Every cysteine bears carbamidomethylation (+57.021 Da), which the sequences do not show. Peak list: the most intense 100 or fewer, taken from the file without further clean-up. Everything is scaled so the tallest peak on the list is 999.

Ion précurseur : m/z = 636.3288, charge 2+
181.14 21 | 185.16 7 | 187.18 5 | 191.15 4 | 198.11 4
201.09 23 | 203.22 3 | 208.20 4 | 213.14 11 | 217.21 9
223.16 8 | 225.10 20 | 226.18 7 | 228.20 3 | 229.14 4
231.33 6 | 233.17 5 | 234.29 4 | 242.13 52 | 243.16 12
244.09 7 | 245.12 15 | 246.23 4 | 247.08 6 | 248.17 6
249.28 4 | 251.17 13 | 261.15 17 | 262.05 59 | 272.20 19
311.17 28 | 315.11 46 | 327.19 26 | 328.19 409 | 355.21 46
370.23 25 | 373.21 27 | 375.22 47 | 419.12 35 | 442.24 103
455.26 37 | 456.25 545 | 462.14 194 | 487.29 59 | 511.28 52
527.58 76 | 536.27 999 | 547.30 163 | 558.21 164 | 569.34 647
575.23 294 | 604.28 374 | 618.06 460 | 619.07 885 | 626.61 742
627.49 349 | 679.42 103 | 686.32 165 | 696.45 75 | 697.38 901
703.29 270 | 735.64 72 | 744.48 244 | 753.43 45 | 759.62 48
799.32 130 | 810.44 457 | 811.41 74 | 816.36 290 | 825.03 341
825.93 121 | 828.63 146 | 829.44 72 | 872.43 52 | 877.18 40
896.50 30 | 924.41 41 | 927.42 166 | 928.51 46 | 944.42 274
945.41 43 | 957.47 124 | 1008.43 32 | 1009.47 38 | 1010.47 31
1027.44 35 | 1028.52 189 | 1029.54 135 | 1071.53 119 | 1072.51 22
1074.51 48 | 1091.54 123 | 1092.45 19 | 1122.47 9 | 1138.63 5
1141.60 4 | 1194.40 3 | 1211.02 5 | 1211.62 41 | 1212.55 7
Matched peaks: 181.14 = y1; 328.19 = y2; 456.25 = y3; 569.34 = y4; 697.38 = y5; 810.44 = y6; 957.47 = y7; 1071.53 = y8; 536.27 = y8++; 201.09 = b2; 315.11 = b3; 462.14 = b4; 575.23 = b5; 703.29 = b6; 816.36 = b7; 944.42 = b8; 1091.54 = b9; 311.17 = y2-NH3; 679.42 = y5-H2O; 558.21 = b5-NH3; 686.32 = b6-NH3; 799.32 = b7-NH3; 927.42 = b8-NH3; 1074.51 = b9-NH3; 811.41 = y6 isotope; 928.51 = b8-NH3 isotope; 945.41 = b8 isotope; 1072.51 = y8 isotope; 1092.45 = b9 isotope
Sequences that fit:
1. AENM(ox)IQLQFR(+6): 0.99
Mods: oxidation on M4 and a heavy SILAC label on R10 | Chemical formula: C48[13C]6H88N16O17S | Intensity explained: 54% | Backbone bonds with an ion: 8 of 9 | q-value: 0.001 | Protein: Interferon-induced GTP-binding protein Mx2 (MX2, P20592) | Residues: 564-573 | Protein's organism: Homo sapiens | Neutral mass: 1270.643 Da

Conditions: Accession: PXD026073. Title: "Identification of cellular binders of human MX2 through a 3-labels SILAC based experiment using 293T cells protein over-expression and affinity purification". Sample species: Homo sapiens. The study searches for cellular proteins that bind the interferon-induced antiviral protein MX2 in human 293T cells. Tagged MX2, MX1, the MX2 R11-13A mutant, GFP or GFP fused to the MX2 amino-terminal domain, or empty vector were over-expressed in cells labelled by 3-plex SILAC, affinity purified, pooled and compared by binding protein ratios. Recorded for this sample: strain: 293T; material: cell lysate; extract: streptavidin affinity purification. Digestion of the proteins employed trypsin. The instrument in this experiment was LTQ Orbitrap Velos. MS2 resolution: low (0.5 m/z tolerance).